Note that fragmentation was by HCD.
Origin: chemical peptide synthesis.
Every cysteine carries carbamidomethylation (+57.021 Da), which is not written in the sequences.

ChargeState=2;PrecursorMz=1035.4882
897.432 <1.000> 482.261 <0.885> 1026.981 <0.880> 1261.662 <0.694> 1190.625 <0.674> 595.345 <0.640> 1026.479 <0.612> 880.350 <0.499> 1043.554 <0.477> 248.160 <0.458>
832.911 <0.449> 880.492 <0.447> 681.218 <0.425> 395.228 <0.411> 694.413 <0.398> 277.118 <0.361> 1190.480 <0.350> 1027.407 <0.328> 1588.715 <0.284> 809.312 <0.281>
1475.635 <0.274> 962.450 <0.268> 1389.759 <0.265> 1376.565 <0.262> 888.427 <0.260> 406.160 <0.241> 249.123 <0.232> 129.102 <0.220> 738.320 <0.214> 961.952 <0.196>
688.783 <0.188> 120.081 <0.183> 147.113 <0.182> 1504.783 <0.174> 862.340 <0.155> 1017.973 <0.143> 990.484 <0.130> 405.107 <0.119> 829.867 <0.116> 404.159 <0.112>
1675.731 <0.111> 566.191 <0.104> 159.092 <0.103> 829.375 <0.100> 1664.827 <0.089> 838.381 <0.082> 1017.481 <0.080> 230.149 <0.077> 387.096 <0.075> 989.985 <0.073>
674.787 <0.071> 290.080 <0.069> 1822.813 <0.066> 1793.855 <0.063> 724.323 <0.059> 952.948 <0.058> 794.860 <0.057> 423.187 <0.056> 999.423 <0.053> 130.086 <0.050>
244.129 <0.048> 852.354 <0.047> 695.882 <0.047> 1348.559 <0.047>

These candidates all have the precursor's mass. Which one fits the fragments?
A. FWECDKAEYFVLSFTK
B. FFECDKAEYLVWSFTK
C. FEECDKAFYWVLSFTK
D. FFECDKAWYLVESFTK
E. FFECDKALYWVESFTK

C, sequence FEECDKAFYWVLSFTK. A count of matched b and y ions gives 17 for A, 16 for B, 33 for C, 12 for D and 12 for E.

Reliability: 0.99
Annotation: 120.081 is imm(F) | 129.102 is y1-H2O | 130.086 is y1-NH3 | 147.113 is y1 | 159.092 is imm(W) | 230.149 is y2-H2O | 244.129 is DK internal | 248.160 is y2 | 249.123 is a2 | 277.118 is b2 | 290.080 is EC internal | 387.096 is ECD-H2O internal | 395.228 is y3 | 404.159 is CDK internal | 405.107 is ECD internal | 406.160 is b3 | 482.261 is y4 | 566.191 is b4 | 595.345 is y5 | 681.218 is b5 | 688.783 is b10²⁺ | 694.413 is y6 | 738.320 is b11²⁺ | 794.860 is b12²⁺ | 809.312 is b6 | 829.375 is b13-H2O²⁺ | 829.867 is b13-NH3²⁺ | 832.911 is y13²⁺ | 838.381 is b13²⁺ | 852.354 is a7 | 862.340 is b7-H2O | 880.350 is b7 | 880.492 is y7 | 888.427 is y14-H2O²⁺ | 897.432 is y14²⁺ | 952.948 is y15-H2O²⁺ | 961.952 is y15²⁺ | 962.450 is y15²⁺ iso1 | 1026.479 is precursor-H2O²⁺ | 1026.981 is precursor-NH3²⁺ | 1043.554 is y8 | 1190.480 is b9 | 1190.625 is y9 | 1261.662 is y10 | 1348.559 is a10 | 1376.565 is b10 | 1389.759 is y11 | 1475.635 is b11 | 1504.783 is y12 | 1588.715 is b12 | 1664.827 is y13 | 1675.731 is b13 | 1793.855 is y14 | 1822.813 is b14